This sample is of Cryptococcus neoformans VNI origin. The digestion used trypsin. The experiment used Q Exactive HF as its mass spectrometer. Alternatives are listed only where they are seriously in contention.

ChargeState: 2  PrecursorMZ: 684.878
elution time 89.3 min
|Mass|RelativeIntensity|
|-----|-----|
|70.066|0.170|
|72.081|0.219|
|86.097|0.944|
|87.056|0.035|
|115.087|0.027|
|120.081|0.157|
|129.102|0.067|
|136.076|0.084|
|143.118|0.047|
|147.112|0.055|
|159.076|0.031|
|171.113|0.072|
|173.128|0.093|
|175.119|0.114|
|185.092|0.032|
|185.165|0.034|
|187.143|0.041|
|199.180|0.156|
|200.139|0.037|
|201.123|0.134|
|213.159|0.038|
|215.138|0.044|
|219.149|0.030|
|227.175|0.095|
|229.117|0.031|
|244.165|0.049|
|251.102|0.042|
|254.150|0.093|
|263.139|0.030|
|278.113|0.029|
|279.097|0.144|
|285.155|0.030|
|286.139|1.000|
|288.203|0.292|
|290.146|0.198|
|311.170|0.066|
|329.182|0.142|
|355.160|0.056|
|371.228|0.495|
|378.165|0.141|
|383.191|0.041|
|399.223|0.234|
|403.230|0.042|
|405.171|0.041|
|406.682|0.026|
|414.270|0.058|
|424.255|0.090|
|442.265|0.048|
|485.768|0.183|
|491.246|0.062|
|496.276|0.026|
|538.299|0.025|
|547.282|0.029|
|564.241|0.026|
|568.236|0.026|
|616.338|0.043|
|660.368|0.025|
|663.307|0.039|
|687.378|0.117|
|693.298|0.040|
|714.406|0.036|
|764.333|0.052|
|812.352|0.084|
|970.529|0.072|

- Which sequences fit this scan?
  {"LGDLPSVANVDIR": "99%"}

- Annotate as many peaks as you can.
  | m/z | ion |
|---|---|
| 70.066 | imm. P |
| 72.081 | imm. V |
| 86.097 | imm. L/I |
| 87.056 | imm. N |
| 143.118 | a2 |
| 171.113 | b2 |
| 175.119 | y1 |
| 185.092 | internal-PS |
| 201.123 | internal-DL-CO |
| 229.117 | internal-DL |
| 285.155 | internal-VAN |
| 286.139 | b3 |
| 288.203 | y2 |
| 371.228 | a4 |
| 383.191 | internal-GDLP |
| 399.223 | b4 |
| 403.230 | y3 |
| 485.768 | y9++ |
| 496.276 | b5 |
| 616.338 | y5 |
| 687.378 | y6 |
| 970.529 | y9 |
Another precursor seems to contribute: DYVILASDMGAGR/2 at m/z 684.33, with b2 279.097, b3 378.165, b4 491.246, y7 693.298, y8 764.333